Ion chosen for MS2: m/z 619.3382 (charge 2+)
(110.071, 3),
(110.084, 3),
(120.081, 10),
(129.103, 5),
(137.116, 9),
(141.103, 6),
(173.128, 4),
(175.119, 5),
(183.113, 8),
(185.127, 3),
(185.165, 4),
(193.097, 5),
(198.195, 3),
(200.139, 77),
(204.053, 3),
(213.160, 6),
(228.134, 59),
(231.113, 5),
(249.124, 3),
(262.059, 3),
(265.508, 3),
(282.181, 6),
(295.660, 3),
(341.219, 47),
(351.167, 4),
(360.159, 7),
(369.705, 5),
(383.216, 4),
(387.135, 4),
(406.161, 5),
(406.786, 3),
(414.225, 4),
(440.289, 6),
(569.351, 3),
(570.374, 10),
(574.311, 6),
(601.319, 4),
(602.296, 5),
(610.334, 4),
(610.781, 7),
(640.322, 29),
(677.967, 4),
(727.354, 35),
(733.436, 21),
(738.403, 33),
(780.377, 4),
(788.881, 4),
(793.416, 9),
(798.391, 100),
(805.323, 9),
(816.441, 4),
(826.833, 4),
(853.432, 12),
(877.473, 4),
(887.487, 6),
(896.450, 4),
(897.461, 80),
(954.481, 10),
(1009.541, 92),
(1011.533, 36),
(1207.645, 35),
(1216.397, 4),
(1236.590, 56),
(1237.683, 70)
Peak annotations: y7 = 798.391, y8 = 897.461, a2 = 200.139, b2 = 228.134, b3 = 341.219, y6 = 727.354, y5 = 640.322, y1-H2O = 137.116, internal LV = 213.160, b4 = 440.289, internal PEC[+57.0215] = 387.135, y7-H2O = 780.377, p-H2O^2+ = 610.334, internal LV-CO = 185.165, y3 = 414.225
Candidate sequences: {"NILVASPEC[+57.0215]VK[+8.0142]": "99%"}
Formula: C47[13C]6H92N12[15N]2O17S | Calculated mass: 1236.6628 Da | Intensity explained: 46% | Bond coverage: 6 of 10 | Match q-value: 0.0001 | Protein: Protein-tyrosine kinase 2-beta (PTK2B, Q14289) | Residues: 554-564 | Residues whose order the peaks leave open: N1-I2, P7-E8, C9-K11

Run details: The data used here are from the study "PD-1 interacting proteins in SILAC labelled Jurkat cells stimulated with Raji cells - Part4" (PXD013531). The sample comes from Homo sapiens. The study identifies proteins that interact with PD-1 in Jurkat T cells expressing Twin-Strep-tagged PD-1 after contact with SILAC heavy-labelled Raji B cells, expressing or lacking PD-L1, that present the superantigen SEE. Cells were analysed before stimulation and after 2 min of stimulation, in three independent replicates. Conditions of this sample: strain: Jurkat T cells with heavy-labelled Raji B cells; material: PD-1-OST affinity-purified complexes from cell lysate; extract: Strep-Tactin affinity purification. Proteolysis was carried out with trypsin. Acquisition was done on Orbitrap Fusion Lumos. Processing: isotope clusters collapsed and converted to charge 1; other peaks left as measured.